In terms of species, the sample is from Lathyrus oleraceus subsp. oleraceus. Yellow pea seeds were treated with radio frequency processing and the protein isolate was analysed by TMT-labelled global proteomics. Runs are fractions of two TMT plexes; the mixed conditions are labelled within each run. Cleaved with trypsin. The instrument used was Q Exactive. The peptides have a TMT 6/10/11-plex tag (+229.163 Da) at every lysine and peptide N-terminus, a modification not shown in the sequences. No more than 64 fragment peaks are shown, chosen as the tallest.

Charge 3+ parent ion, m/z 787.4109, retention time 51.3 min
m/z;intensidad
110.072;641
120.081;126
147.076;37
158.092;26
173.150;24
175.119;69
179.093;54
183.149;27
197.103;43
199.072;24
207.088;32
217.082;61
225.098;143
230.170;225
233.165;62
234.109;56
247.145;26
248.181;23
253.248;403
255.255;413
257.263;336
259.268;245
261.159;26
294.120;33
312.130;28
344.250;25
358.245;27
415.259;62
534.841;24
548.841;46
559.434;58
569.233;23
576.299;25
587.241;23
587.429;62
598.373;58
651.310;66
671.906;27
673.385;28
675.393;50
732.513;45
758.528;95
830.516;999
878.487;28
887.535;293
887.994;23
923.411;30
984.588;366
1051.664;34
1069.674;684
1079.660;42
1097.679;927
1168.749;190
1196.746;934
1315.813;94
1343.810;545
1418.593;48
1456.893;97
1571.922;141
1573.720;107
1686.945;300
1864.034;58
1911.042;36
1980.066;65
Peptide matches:
* KQDGPIVFIDDSHSESQ	very high
Molecular formula: C97[13C]8H164N24[15N]2O35; Calculated monoisotopic mass: 2359.2061 Da; Intensity explained: 75%; Precursor neutral mass: 2359.211 Da; Specificity: one end was not made by the enzyme
Assigned peaks: 147.08 is y1, 234.11 is y2, 587.24 is y5, 587.43 is b1, 358.25 is b2++, 830.52 is b3, 887.54 is b4, 984.59 is b5, 1097.68 is b6, 1196.75 is b7, 1343.81 is b8, 1456.89 is b9, 1571.92 is b10, 1686.95 is b11, 1911.04 is b13, 217.08 is y2-NH3, 569.23 is y5-H2O, 1079.66 is b6-H2O, 878.49 is b12-H2O++, 1980.07 is b14-H2O, 559.43 is a1, 1069.67 is a6, 1168.75 is a7, 1315.81 is a8, 197.10 is internal-SH-CO, 207.09 is internal-SH-H2O, 225.10 is internal-SH, 233.17 is internal-FI-CO, 247.15 is internal-VF, 261.16 is internal-FI, 294.12 is internal-SHS-H2O, 312.13 is internal-SHS, 110.07 is H immonium, 120.08 is F immonium, 230.17 is cleaved tag